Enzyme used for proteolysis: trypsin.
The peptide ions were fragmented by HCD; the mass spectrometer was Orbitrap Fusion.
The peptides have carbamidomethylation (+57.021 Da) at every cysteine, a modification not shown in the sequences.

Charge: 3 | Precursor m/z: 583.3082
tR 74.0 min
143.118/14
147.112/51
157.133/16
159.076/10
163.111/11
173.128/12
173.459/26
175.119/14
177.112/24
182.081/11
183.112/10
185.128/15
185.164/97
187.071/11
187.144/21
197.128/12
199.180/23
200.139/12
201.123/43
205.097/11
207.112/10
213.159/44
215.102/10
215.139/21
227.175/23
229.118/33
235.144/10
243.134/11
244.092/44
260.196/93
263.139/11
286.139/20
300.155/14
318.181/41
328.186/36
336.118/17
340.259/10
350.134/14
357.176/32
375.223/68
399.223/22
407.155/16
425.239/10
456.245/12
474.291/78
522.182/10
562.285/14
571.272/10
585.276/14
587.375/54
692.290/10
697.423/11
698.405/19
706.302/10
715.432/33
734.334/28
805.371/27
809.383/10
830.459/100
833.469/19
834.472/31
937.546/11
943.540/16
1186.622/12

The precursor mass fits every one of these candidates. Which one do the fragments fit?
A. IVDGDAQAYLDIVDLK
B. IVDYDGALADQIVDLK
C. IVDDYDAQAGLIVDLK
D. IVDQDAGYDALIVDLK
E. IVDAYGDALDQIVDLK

Choice E (IVDAYGDALDQIVDLK). In terms of matched b and y ions, the counts are 8 for A, 10 for B, 7 for C, 9 for D and 15 for E.

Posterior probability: 99%
Interpreted peaks:
147.112 y1
260.196 y2
375.223 y3
474.291 y4
587.375 y5
715.432 y6
830.459 y7
943.540 y8
1186.622 y11
213.159 b2
328.186 b3
399.223 b4
562.285 b5
734.334 b7
805.371 b8
697.423 y6-H2O
698.405 y6-NH3
185.164 a2
157.133 int. AL-CO
159.076 int. DA-CO
185.128 int. AL
187.071 int. DA
201.123 int. LD-CO
215.102 int. VD
229.118 int. LD
244.092 int. DQ
286.139 int. VDA
300.155 int. DAL
336.118 int. YGD
350.134 int. DAY
357.176 int. LDQ
407.155 int. DAYG
456.245 int. DQIV